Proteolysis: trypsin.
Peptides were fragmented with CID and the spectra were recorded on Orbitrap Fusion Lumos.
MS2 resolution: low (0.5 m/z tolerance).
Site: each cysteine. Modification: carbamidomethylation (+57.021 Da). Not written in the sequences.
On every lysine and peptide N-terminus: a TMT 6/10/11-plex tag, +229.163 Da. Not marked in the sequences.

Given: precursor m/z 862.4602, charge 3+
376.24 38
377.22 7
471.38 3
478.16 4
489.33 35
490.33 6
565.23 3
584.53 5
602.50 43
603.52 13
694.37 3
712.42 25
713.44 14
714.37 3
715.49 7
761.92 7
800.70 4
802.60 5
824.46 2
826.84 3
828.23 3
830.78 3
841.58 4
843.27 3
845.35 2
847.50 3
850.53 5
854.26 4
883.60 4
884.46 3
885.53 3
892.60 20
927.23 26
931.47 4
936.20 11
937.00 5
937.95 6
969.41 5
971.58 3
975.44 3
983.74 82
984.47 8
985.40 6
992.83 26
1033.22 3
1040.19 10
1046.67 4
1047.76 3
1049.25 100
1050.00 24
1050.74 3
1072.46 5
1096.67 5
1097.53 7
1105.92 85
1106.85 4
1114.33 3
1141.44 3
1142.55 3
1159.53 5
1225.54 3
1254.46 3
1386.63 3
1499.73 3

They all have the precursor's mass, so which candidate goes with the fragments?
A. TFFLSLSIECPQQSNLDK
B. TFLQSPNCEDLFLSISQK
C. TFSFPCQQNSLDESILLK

The answer is C. b and y ion matches: 3 for A, 3 for B and 15 for C.

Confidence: 0.99
Assigned peaks: {"376.24": "y1", "377.22": "y1 iso1", "471.38": "y2-H2O", "489.33": "y2", "490.33": "y2 iso1", "565.23": "b3", "602.50": "y3", "603.52": "y3 iso1", "694.37": "b4-H2O", "712.42": "b4", "713.44": "b4 iso1", "715.49": "y4", "802.60": "y5", "892.60": "b13++", "927.23": "b14-H2O++", "936.20": "b14++", "969.41": "b6", "983.74": "b15-H2O++", "992.83": "b15++", "1040.19": "b16-H2O++", "1046.67": "y7", "1047.76": "y7 iso1", "1049.25": "b16++", "1097.53": "b7", "1105.92": "b17++", "1225.54": "b8"}